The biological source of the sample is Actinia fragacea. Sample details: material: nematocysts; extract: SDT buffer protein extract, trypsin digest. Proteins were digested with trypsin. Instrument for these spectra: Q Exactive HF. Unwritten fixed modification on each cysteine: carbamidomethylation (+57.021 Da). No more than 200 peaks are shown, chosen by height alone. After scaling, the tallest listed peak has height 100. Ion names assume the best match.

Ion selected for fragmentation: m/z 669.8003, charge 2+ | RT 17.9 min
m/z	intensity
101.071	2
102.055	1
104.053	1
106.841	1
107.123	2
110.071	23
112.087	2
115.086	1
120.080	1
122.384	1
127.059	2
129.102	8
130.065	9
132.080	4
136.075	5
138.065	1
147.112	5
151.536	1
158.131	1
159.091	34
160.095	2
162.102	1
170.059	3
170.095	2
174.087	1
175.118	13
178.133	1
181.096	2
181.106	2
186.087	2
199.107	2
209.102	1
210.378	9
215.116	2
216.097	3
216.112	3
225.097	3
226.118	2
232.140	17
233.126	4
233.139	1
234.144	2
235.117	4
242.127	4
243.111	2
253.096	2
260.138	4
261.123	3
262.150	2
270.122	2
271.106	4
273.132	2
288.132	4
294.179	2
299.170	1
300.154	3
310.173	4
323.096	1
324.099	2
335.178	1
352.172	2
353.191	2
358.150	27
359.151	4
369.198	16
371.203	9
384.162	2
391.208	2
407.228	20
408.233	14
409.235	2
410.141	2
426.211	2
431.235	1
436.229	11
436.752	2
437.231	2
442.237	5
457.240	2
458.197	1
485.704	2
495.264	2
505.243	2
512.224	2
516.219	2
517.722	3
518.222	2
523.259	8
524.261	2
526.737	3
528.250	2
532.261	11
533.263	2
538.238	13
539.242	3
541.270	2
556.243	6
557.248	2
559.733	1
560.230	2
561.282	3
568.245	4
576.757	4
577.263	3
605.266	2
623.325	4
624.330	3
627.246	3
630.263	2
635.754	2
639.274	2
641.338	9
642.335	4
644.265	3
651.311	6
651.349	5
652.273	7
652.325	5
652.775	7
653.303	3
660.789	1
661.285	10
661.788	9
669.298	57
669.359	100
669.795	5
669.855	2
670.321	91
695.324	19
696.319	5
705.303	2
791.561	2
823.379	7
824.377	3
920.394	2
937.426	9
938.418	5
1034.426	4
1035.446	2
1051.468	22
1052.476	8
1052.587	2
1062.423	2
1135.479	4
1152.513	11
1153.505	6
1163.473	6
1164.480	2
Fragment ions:
ion	m/z
Imm-W	159.09
int(YHG)	358.15
Imm-H	110.07
y8	1051.47
y5	695.32
y2	232.14
y3	369.20
y1	175.12
y4	532.26
y9	1152.51
precursor-NH3²⁺	661.29
y7	937.43
precursor-NH3²⁺ 13C	661.79
y8 13C	1052.48
y6	823.38
precursor²⁺	669.80
Imm-Y	136.08
y9²⁺	576.76
int(YHG) 13C	359.15
y9-NH3	1135.48
a2	260.14
y9-NH3²⁺	568.25
b2	288.13
b5-NH3	627.25
int(TN)	216.10
y9²⁺ 13C	577.26
y6 13C	824.38
y8-NH3²⁺	517.72
Imm-Q	101.07
y4 13C	533.26
Imm-W 13C	160.10
b2-H2O	270.12
b4	516.22
y7-NH3	920.39
y8-NH3²⁺ 13C	518.22
y3-NH3	352.17
Imm-R-NH3	112.09
b3-H2O	384.16
precursor-H2O²⁺	660.79
int(TNNQ)	458.20
Candidate peptides:
1) WTNNQYYHGR [0.99]
Modifications: none; Elemental formula: C60H79N19O17; Calculated monoisotopic mass: 1337.5901 Da; From protein: Uncharacterized protein LOC116303199 (LOC116303199, A0A6P8IQL5); Protein positions: 302-311; Neutral mass: 1337.586 Da; Order not shown by the fragments: none